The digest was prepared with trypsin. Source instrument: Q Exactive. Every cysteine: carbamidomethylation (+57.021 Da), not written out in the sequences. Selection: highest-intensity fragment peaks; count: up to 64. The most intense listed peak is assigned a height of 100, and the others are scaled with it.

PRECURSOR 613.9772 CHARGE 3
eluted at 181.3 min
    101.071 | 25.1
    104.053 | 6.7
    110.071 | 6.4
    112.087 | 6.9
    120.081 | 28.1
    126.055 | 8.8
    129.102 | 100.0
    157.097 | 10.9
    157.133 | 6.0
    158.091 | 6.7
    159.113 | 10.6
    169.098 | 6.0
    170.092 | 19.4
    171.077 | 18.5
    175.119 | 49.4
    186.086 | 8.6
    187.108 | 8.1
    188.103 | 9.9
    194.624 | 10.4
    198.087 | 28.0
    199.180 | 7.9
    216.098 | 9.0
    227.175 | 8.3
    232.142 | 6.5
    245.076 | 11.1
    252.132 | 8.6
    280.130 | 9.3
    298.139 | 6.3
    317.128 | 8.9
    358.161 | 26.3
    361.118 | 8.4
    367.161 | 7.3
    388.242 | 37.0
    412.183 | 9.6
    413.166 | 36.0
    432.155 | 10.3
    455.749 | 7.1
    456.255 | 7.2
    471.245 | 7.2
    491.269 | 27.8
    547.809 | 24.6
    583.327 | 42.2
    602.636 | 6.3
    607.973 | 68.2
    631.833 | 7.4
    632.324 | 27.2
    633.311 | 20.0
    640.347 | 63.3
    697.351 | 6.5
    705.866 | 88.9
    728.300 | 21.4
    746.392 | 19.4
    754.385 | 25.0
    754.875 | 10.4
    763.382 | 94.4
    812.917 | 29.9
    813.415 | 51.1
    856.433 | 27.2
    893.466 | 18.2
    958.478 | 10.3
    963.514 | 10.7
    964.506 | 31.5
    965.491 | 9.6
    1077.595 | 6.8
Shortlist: {"QSVDMNAIAFLFDGRR": "high"}
Mass error: +0.0 ppm | Neutral mass: 1838.910 Da
Fragment assignments: a1 at 101.071; M immonium at 104.053; R-NH3 immonium at 112.087; F immonium at 120.081; y1-NH3 at 158.091; internal SV-CO at 159.113; internal SV-H2O at 169.098; y1 at 175.119; internal NA at 186.086; internal SV at 187.108; a2 at 188.103; y3^2+ at 194.624; b2-H2O at 198.087; b2 at 216.098; b3-NH3 at 298.139; internal MNA at 317.128; internal DMN at 361.118; y3 at 388.242; b4-H2O at 412.183; b4-NH3 at 413.166; internal DMNA at 432.155; y7^2+ at 455.749; y7^2+ isotope at 456.255; y8^2+ at 491.269; y9^2+ at 547.809; y10^2+ at 583.327; precursor-H2O^3+ at 607.973; y11-NH3^2+ at 631.833; y5-H2O at 632.324; y5-NH3 at 633.311; y11^2+ at 640.347; y12-NH3^2+ at 697.351; y12^2+ at 705.866; b7-H2O at 728.300; y6-NH3 at 746.392; y13-NH3^2+ at 754.875; y13^2+ at 763.382; y14^2+ at 812.917; y14^2+ isotope at 813.415; y15^2+ at 856.433; y7-NH3 at 893.466; y8-H2O at 963.514; y8-NH3 at 964.506